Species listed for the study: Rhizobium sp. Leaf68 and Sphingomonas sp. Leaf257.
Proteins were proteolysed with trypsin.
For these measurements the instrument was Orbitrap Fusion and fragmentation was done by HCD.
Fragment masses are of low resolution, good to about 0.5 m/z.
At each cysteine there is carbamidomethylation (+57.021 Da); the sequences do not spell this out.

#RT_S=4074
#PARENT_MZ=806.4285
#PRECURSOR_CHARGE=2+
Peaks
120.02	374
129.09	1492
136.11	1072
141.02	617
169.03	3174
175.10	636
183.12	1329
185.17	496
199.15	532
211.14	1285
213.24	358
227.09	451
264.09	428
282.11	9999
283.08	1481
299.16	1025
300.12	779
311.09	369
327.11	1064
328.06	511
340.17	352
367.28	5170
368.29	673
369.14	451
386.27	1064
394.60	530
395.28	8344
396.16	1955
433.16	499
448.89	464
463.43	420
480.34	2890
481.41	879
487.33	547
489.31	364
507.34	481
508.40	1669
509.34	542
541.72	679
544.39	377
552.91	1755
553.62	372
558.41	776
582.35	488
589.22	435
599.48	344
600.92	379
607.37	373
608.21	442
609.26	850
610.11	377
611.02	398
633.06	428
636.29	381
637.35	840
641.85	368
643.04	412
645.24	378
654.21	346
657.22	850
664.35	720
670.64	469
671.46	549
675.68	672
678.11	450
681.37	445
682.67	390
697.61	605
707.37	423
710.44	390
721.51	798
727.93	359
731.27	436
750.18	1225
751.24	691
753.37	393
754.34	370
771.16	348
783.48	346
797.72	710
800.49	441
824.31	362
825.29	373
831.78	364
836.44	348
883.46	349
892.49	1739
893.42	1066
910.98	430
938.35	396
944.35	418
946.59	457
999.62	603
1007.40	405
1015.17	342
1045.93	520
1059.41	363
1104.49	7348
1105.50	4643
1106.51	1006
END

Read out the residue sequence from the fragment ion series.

Precursor m/z 806.4285, charge 2+, neutral mass 1610.842 Da.

Reading from the C-terminal end, the y series starts at water plus a proton (19.018):
y1 175.10: +156.08 = R
y3 386.27: +211.17 = a gap that may be N + P (this step gives no order)
y4 487.33: +101.06 = T
y5 558.41: +71.08 = A
y6 721.51: +163.10 = Y
y8 892.49: +170.98 = a gap that may be G + N (this step gives no order)
y9 1007.40: +114.91 = D
y10 1104.49: +97.09 = P
Difference between MH+ and the last y ion: 507.36 = an unresolved gap

Reading from the N-terminal end, the b series starts at a proton (1.007):
b2 211.14: +210.13 = a gap that may be L/I + P (this step gives no order)
b3 282.11: +70.97 = A
b4 395.28: +113.17 = L/I
b5 508.40: +113.12 = L/I

What the steps support is [210.13 Da]ALLPD[170.98 Da]YAT[211.17 Da]R; they leave the rest open. Each L may be isoleucine.

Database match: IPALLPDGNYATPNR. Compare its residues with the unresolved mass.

- IP: calculated 210.137, observed 210.13
- GN: calculated 171.064, observed 170.98
- PN: calculated 211.096, observed 211.17
The whole peptide comes to 1610.842 Da, against 1610.842 measured.

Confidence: 0.99
Peak assignments: imm(Y) = 136.11; y1+ = 175.10; a2+ = 183.12; b2+ = 211.14; b3-H2O+ = 264.09; b3+ = 282.11; a4+ = 367.28; y3+ = 386.27; b4+ = 395.28; b4+ isotope = 396.16; a5+ = 480.34; y4+ = 487.33; b5+ = 508.40; b5+ isotope = 509.34; y10++ = 552.91; y5+ = 558.41; y11++ = 609.26; y6+ = 721.51; y14++ = 750.18; y8+ = 892.49; y8+ isotope = 893.42; y9+ = 1007.40; y10+ = 1104.49; y10+ isotope = 1105.50